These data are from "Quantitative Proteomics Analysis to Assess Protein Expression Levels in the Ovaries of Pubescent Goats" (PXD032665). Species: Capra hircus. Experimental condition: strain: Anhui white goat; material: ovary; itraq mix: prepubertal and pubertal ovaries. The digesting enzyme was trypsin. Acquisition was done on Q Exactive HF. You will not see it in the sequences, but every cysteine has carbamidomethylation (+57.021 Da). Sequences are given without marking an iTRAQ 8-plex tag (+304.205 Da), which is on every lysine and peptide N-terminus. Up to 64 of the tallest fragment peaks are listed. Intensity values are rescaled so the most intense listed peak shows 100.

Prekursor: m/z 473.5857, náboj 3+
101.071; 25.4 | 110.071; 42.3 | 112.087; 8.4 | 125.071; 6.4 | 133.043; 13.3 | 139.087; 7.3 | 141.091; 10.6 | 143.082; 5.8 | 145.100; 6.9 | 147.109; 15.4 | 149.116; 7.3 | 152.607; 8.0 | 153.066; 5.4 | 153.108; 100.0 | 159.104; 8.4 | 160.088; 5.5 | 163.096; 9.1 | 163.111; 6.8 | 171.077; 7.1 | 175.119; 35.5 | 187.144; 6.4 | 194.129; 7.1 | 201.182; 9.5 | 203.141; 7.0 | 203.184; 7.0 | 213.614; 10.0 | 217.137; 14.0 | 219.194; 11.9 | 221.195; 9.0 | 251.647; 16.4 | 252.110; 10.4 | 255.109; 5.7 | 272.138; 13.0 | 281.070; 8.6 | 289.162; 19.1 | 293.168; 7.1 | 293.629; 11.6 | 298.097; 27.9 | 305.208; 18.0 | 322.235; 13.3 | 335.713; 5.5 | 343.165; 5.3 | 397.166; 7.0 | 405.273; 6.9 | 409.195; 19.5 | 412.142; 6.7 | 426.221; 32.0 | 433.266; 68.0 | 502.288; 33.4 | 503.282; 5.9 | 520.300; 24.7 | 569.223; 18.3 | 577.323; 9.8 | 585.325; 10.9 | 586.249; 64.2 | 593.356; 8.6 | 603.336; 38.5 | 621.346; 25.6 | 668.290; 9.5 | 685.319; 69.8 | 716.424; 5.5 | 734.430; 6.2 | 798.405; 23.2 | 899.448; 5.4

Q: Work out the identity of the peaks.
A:
| m/z | ion |
|---|---|
| 175.119 | y1 +R |
| 289.162 | y2 +N |
| 426.221 | y3 +H |
| 213.614 | y3++ |
| 586.249 | y4 +C |
| 293.629 | y4++ |
| 685.319 | y5 +V |
| 343.165 | y5++ |
| 798.405 | y6 +I |
| 899.448 | y7 +T |
| 433.266 | b1 +Q |
| 520.300 | b2 +S |
| 621.346 | b3 +T |
| 734.430 | b4 +I |
| 272.138 | y2-NH3 |
| 409.195 | y3-NH3 |
| 569.223 | y4-NH3 |
| 668.290 | y5-NH3 |
| 502.288 | b2-H2O |
| 503.282 | b2-NH3 |
| 603.336 | b3-H2O |
| 716.424 | b4-H2O |
| 405.273 | a1 |
| 593.356 | a3 |
| 252.110 | int HN |
| 298.097 | int CH |
| 397.166 | int VCH |
| 412.142 | int CHN |
| 101.071 | Imm-Q |
| 110.071 | Imm-H |
| 112.087 | Imm-R-NH3 |
| 133.043 | Imm-C(cam) |

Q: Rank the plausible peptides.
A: QSTIVCHNR - very high, 99%

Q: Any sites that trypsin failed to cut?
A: No missed cleavages.